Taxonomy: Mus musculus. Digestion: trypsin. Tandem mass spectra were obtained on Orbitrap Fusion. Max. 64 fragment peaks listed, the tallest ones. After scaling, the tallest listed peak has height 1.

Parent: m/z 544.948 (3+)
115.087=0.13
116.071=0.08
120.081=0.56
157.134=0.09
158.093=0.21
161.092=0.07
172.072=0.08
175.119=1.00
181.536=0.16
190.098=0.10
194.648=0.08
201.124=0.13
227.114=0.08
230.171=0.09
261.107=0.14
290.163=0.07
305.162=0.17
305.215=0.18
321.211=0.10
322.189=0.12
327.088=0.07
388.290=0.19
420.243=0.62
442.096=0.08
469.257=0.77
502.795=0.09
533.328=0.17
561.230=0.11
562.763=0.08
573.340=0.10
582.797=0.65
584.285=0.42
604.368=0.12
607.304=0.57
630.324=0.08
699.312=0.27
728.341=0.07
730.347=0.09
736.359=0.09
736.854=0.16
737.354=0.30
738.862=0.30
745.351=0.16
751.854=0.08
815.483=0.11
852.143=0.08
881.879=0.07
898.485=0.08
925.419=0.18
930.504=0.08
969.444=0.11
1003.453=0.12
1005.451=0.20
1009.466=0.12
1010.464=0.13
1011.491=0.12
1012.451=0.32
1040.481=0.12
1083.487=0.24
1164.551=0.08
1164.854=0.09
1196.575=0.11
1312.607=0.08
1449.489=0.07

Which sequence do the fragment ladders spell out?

Precursor (3+) at m/z 544.948: neutral mass 1631.822 Da.

y series (read from the C-terminus; start 19.018, water plus a proton):
y1 175.119: +156.101 = R
y2 322.189: +147.070 = F
y3 469.257: +147.068 = F
y4 584.285: +115.028 = D
y5 699.312: +115.027 = D
Going from the last y ion to the whole peptide (MH+): 933.52 = an open gap

The b ions, taken from the N-terminus, build up from a proton (1.007):
b1 420.243: +419.236 = D with the terminal +304.21
b2 533.328: +113.085 = L/I
b3 604.368: +71.040 = A

b 604.368 plus y 699.312 differs from the neutral mass plus two protons by 330.16 = an open gap

That gives (+304.21)-DLA{330.16}DDFFR; these steps do not settle the rest. L is written for L/I.

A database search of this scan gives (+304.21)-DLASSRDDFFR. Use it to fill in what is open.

SSR accounts for the 330.16 gap (calc. 330.165).
Total: 1631.823 Da calculated, 1631.822 Da from the precursor.

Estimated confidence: 0.99
Peak assignments:
F immonium 120.081
y1-NH3 158.093
y1 175.119
y2-NH3 305.162
whole tag 305.215
y2 322.189
b1 420.243
y3 469.257
b2 533.328
b8 2+ 582.797
y4 584.285
b3 604.368
y10 2+ 607.304
y5 699.312
y7-NH3 925.419
y8-NH3 1012.451
y9-NH3 1083.487
y10-NH3 1196.575